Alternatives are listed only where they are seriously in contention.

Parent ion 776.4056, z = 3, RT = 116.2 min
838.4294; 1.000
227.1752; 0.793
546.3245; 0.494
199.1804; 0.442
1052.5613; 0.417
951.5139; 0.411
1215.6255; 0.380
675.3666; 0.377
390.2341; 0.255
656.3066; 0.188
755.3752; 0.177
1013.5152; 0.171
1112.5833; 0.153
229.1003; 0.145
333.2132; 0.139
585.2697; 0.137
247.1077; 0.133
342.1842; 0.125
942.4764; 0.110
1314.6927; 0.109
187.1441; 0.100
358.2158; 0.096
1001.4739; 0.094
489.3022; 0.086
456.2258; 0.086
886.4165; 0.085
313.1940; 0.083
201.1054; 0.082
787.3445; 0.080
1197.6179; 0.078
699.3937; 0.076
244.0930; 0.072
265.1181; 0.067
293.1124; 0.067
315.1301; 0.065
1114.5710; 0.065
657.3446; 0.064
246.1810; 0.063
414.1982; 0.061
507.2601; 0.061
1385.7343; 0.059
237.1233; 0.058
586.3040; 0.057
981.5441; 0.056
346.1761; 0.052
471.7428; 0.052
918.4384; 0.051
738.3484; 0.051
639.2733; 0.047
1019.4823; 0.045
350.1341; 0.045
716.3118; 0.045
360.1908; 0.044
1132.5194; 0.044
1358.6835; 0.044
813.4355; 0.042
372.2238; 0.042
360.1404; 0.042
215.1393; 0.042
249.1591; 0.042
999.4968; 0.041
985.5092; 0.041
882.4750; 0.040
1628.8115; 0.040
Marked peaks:
246.1810,y2
333.2132,y3
390.2341,y4
489.3022,y5
546.3245,y6
675.3666,y7
838.4294,y8
951.5139,y9
1052.5613,y10
1215.6255,y11
1314.6927,y12
1385.7343,y13
1628.8115,y15
985.5092,y18^2+
227.1752,b2
358.2158,b3
586.3040,b5
699.3937,b6
813.4355,b7
942.4764,b8
1013.5152,b9
1112.5833,b10
372.2238,y4-H2O
1197.6179,y11-H2O
1358.6835,b12-H2O
199.1804,a2
187.1441,internal-TL-CO
201.1054,internal-MP-CO
215.1393,internal-TL
229.1003,internal-MP
237.1233,internal-YT-CO
244.0930,internal-NE
247.1077,internal-YT-H2O
265.1181,internal-YT
293.1124,internal-YE
315.1301,internal-NEA
342.1842,internal-LMP
350.1341,internal-YEG
360.1404,internal-MPM
414.1982,internal-NEAV
456.2258,internal-PMIN
585.2697,internal-PMINE
656.3066,internal-PMINEA
Interpretation: ILMPMINEAVYTLYEGVGSVK, probability 99%
Mods: none
Elemental formula: C106H171N23O31S2
Calculated monoisotopic mass: 2326.1953 Da
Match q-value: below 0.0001
Species: Paracoccus denitrificans
Measured neutral mass: 2326.195 Da
Order not shown by the fragments: P4-M5, V20-K21

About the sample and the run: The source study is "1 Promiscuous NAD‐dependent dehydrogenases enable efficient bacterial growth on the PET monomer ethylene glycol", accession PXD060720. Organism: Paracoccus denitrificans SD1. The study asks which enzymes let Paracoccus denitrificans grow on the PET monomer ethylene glycol. Label-free whole-cell proteomics compared cells grown on ethylene glycol with cells grown on glyoxylate, and also profiled laboratory-evolved strains grown on ethylene glycol. Conditions of this sample: material: cells. The proteins underwent trypsin digestion. Measured on Orbitrap Exploris 480 (HCD).